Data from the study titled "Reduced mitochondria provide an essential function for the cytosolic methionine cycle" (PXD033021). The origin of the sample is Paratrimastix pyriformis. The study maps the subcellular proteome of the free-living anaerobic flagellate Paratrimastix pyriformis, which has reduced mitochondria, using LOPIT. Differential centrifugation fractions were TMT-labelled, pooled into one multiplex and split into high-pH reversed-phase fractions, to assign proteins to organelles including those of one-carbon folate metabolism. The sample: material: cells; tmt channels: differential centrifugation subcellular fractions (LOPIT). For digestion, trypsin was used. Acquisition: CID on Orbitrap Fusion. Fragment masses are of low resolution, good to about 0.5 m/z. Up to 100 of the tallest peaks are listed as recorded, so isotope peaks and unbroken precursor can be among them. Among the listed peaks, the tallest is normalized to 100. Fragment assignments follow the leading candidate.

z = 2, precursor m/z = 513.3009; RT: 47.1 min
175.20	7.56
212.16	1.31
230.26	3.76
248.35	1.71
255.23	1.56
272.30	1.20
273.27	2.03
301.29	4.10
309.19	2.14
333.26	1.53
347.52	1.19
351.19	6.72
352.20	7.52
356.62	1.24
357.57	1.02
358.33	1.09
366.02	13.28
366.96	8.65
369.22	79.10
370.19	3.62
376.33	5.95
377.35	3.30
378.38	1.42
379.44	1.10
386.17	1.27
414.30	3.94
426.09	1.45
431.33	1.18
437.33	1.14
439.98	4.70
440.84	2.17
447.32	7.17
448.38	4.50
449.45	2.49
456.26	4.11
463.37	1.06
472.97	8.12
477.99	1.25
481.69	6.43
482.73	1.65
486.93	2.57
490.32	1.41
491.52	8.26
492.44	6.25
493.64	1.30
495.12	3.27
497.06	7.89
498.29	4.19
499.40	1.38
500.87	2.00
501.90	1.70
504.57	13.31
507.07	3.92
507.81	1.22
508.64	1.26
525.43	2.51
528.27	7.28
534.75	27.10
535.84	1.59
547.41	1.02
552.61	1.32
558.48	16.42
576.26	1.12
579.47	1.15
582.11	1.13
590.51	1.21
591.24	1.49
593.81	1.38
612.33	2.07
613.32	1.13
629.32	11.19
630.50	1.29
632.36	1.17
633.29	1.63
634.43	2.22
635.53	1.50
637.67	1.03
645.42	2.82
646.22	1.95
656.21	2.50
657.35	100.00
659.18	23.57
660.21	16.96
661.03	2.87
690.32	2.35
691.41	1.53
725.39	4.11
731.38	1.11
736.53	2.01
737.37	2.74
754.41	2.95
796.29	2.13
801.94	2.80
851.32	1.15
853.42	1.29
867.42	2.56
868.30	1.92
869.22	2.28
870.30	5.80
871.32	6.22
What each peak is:
ion	m/z
y1	175.20
y3	369.22
y5	612.33
y6	725.39
b1	301.29
b2	414.30
b3	528.27
b4	657.35
b5	754.41
y3-H2O	351.19
y3-NH3	352.20
b5-H2O	736.53
b5-NH3	737.37
a1	273.27
a4	629.32
precursor-H2O^2	504.57
y3+i	370.19
Assignment: [TMT6plex]-ALNEPPR
Certainty: 0.99
Modified residues: a TMT 6/10/11-plex tag on the N-terminus; Molecular formula: C42[13C]4H77N12[15N]O13; Theoretical neutral mass: 1024.5868 Da; Precursor error: +0.4 ppm; Explained intensity: 47%; Cleavages seen: 6 of 6; Source protein: 60S ribosomal protein L12-A (PAPYR_9600, A0ABQ8UAS1); Residues: 84-90; Taxon: Paratrimastix pyriformis; Observed mass: 1024.587 Da; Residues whose order the peaks leave open: none